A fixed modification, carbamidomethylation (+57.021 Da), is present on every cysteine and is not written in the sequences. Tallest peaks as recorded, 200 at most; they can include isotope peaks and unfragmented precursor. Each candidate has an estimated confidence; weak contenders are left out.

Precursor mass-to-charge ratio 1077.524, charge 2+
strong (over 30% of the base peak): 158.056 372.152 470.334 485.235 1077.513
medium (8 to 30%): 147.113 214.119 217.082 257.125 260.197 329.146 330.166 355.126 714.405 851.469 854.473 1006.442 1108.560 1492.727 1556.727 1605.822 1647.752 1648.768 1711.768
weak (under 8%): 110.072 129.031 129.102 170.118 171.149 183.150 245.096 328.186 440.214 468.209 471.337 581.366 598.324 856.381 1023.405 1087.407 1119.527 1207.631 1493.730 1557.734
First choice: (+43.01)-NVDLLSDM(+15.99)VQEHDEPILK (prob. 85%)
Intensity explained: 69% | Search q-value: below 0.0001 | Source protein: Nucleosome assembly protein 1-like 1 (Nap1l1, P28656) | Residues: 177-194 | Precursor neutral mass: 2153.033 Da
Marked peaks: b3 = 372.152; b4 = 485.235; b1 = 158.056; y4 = 470.334; y2 = 260.197; y13-CH4SO = 1492.727; y13 = 1556.727; b2 = 257.125; b3-NH3 = 355.126; y7 = 851.469; y9 = 1108.560; y6 = 714.405; y1 = 147.113; y14-CH4SO = 1605.822; y13 13C = 1557.734; y10 = 1207.631; y13-CH4SO 13C = 1493.730; b5 = 598.324; y1-H2O = 129.102; internal VDL = 328.186; y5-H2O = 581.366; b4-NH3 = 468.209; y4 13C = 471.337; immonium H = 110.072

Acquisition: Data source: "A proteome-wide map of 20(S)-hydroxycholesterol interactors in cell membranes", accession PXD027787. The biological material was derived from Mus musculus. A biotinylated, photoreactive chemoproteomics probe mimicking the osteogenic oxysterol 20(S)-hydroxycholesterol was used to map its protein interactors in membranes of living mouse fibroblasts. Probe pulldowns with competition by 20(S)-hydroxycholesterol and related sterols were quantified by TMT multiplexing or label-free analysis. The sample: strain: NIH3T3; material: cell lysate; extract: biotinylated 20(S)-hydroxycholesterol probe pulldown. The digest was prepared with trypsin. The data were collected using HCD fragmentation.